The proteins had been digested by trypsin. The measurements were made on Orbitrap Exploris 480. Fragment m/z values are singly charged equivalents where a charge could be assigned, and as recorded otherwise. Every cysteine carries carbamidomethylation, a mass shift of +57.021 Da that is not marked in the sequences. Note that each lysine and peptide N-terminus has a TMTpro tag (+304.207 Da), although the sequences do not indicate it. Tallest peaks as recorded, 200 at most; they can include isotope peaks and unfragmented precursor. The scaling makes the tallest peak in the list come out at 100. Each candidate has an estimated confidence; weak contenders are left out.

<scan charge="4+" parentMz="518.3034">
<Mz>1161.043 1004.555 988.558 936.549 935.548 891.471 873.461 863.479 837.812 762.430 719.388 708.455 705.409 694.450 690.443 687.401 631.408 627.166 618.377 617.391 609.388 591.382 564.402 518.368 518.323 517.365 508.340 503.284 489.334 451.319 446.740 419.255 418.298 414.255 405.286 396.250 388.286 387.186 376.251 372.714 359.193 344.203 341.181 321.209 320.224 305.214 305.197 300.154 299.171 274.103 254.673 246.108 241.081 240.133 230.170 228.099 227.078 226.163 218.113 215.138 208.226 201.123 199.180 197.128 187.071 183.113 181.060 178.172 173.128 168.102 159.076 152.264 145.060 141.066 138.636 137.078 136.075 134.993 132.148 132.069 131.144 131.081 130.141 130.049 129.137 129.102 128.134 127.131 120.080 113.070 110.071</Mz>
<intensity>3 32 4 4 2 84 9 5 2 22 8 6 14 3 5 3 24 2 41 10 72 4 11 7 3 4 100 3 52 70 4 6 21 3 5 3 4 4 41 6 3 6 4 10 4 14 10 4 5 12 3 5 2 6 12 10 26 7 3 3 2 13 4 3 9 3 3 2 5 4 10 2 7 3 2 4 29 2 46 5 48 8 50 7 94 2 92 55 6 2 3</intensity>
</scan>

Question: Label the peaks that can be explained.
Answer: y2 at 508.340, reporter ion at 129.137, reporter ion at 128.134, b6 at 891.471, y3 at 609.388, y1 at 451.319, reporter ion at 127.131, b2 at 489.334, reporter ion at 130.141, reporter ion at 131.144, reporter ion at 132.148, b3 at 618.377, b1 at 376.251, b7 at 1004.555, b5 at 762.430, cleaved tag at 305.214, b4 at 705.409, internal-IS at 201.123, internal-ESG at 274.103, internal-SGT-H2O at 228.099, y3²⁺ at 305.197, internal-GT at 159.076, internal-GE at 187.071, b6-H2O at 873.461, internal-GT-CO at 131.081, y1²⁺ at 226.163, internal-SG at 145.060, y4 at 708.455, y4-H2O at 690.443, internal-IS-CO at 173.128, internal-SGT at 246.108, a6 at 863.479, internal-GEI at 300.154, internal-LESG at 387.186, y3-H2O at 591.382, y5-H2O²⁺ at 396.250, internal-GT-H2O at 141.066, y2²⁺ at 254.673, internal-ISGT at 359.193, b4-H2O at 687.401, internal-IS-H2O at 183.113, y7-H2O at 935.548

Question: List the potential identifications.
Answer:
* ALESGEIISGTVTGK (almost certain, 99%)